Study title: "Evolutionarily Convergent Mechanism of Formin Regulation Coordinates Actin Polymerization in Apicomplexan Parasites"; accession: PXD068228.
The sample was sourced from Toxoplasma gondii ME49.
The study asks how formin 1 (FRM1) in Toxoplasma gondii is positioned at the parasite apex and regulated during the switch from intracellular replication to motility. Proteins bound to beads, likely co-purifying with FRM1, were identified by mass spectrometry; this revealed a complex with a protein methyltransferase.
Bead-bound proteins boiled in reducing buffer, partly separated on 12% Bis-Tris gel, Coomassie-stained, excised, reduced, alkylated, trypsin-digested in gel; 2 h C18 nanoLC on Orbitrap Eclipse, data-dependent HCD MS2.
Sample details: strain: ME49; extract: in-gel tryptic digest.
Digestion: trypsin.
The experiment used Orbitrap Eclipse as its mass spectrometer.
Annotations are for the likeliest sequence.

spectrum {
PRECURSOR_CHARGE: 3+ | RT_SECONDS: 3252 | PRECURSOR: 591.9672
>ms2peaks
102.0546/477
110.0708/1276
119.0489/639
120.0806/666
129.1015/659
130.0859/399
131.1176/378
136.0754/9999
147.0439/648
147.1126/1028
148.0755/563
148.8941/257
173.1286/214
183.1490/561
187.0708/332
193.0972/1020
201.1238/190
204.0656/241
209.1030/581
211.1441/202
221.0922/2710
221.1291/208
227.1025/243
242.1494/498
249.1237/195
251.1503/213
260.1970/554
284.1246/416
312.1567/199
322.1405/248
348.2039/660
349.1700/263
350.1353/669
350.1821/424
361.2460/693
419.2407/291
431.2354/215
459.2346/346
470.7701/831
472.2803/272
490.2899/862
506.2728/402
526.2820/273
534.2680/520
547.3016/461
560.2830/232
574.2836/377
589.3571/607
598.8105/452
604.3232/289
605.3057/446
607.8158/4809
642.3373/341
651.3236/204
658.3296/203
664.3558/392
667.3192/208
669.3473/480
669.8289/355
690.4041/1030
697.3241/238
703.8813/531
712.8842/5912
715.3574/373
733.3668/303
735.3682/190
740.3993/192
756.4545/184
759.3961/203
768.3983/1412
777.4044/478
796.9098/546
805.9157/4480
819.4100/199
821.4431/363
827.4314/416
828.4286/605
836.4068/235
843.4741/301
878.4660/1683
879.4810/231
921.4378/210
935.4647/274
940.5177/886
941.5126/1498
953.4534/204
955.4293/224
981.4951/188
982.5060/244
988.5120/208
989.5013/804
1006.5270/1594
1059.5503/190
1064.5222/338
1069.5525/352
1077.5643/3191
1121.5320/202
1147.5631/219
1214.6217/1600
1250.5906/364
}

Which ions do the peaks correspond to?
y1 147.1126 | y2 260.1970 | y3 361.2460 | y4 490.2899 | y5 589.3571 | y6 690.4041 | y7 821.4431 | y8 878.4660 | y9 1006.5270 | y10 1077.5643 | y11 1214.6217 | y11^2+ 607.8158 | y12^2+ 664.3558 | y13^2+ 712.8842 | y14^2+ 777.4044 | y15^2+ 805.9157 | b2 221.0922 | b3 350.1353 | b6^2+ 349.1700 | b9 953.4534 | y1-H2O 129.1015 | y1-NH3 130.0859 | y4-H2O 472.2803 | y9-H2O 988.5120 | y9-NH3 989.5013 | y10-H2O 1059.5503 | y11-H2O^2+ 598.8105 | y13-H2O^2+ 703.8813 | y14-H2O^2+ 768.3983 | y15-H2O^2+ 796.9098 | a2 193.0972 | a3 322.1405 | internal TV-CO 173.1286 | internal PI-CO 183.1490 | internal GE 187.0708 | internal TV 201.1238 | internal HA 209.1030 | internal PI 211.1441 | internal EP 227.1025 | internal IH 251.1503 | internal GEP 284.1246 | internal PIH 348.2039 | internal PIHA 419.2407 | internal PIHAQ 547.3016 | internal PIHAQG 604.3232 | immonium E 102.0546 | immonium H 110.0708 | immonium Y 136.0754

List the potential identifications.
YGEPIHAQGMTVETLK
Assignment confidence: confident, 99%